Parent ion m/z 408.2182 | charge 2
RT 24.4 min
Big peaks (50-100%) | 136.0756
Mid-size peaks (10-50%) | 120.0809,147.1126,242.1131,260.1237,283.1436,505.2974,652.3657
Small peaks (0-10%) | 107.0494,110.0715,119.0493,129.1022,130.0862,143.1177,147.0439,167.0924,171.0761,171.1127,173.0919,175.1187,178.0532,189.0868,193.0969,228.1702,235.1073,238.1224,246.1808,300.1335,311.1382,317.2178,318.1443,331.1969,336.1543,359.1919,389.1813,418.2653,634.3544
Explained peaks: 147.1126 (y1 +K) | 246.1808 (y2 +V) | 317.2178 (y3 +A) | 418.2653 (y4 +T) | 505.2974 (y5 +S) | 652.3657 (y6 +F) | 311.1382 (b2 +YF) | 129.1022 (y1-H2O) | 130.0862 (y1-NH3) | 228.1702 (y2-H2O) | 634.3544 (y6-H2O) | 283.1436 (a2) | 143.1177 (int AV-CO) | 171.0761 (int ST-H2O) | 171.1127 (int AV) | 173.0919 (int TA) | 189.0868 (int ST) | 235.1073 (int FS) | 242.1131 (int STA-H2O) | 260.1237 (int STA) | 318.1443 (int FST-H2O) | 336.1543 (int FST) | 359.1919 (int STAV) | 120.0809 (immonium F) | 136.0756 (immonium Y)
Top candidate: YFSTAVK (99%)
PTMs: none; Bonds covered: 6 of 6; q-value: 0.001; Precursor neutral mass: 814.422 Da; Residues whose order the peaks leave open: none

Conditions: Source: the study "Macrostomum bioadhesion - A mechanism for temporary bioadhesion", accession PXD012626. Sample organism: Macrostomum lignano. Sample details: strain: DV1; material: adhesive footprints. Enzymatic digestion was performed using trypsin. Peptides were fragmented with HCD and the spectra were recorded on Q Exactive.